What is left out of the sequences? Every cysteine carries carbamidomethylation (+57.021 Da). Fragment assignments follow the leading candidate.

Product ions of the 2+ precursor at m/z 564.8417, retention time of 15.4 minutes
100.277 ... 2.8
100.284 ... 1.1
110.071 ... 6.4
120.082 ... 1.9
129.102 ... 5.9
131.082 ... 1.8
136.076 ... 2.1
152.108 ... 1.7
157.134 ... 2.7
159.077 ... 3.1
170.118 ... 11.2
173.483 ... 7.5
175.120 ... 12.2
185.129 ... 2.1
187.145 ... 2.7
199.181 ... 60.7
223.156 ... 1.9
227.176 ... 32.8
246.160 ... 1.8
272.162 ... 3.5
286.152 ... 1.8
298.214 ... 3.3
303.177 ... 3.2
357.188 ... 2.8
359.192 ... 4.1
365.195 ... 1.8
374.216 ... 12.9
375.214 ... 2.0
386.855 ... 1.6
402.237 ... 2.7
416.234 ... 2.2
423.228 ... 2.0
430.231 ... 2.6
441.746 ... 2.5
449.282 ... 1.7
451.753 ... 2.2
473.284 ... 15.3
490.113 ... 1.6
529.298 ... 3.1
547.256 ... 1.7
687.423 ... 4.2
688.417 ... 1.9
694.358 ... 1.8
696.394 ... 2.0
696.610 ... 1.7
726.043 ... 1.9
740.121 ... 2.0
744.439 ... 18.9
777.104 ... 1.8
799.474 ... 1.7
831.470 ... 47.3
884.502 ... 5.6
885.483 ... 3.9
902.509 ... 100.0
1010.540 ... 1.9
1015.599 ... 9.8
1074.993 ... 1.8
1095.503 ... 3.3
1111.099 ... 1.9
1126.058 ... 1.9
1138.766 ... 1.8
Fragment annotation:
y1 175.120
y2 303.177
y3 374.216
y4 473.284
y5 687.423
y6 744.439
y7 831.470
y8 902.509
y9 1015.599
b2 227.176
b3 298.214
y2-NH3 286.152
y3-NH3 357.188
y8-H2O 884.502
y8-NH3 885.483
a2 199.181
internal AS-CO 131.082
internal LA-CO 157.134
internal AS 159.077
internal LA 185.129
internal GK[hydroxyisobutyryl] 272.162
internal SGK[hydroxyisobutyryl] 359.192
internal ASGK[hydroxyisobutyryl] 430.231
Interpretation: LLASGK[hydroxyisobutyryl]VAQR
Match probability: 90%
Lower-ranked matches: none found
Bond coverage: 9 of 9; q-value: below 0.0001

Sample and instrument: Sample: Mus musculus. Proteins were proteolysed with trypsin. Acquired on Q Exactive Plus with HCD.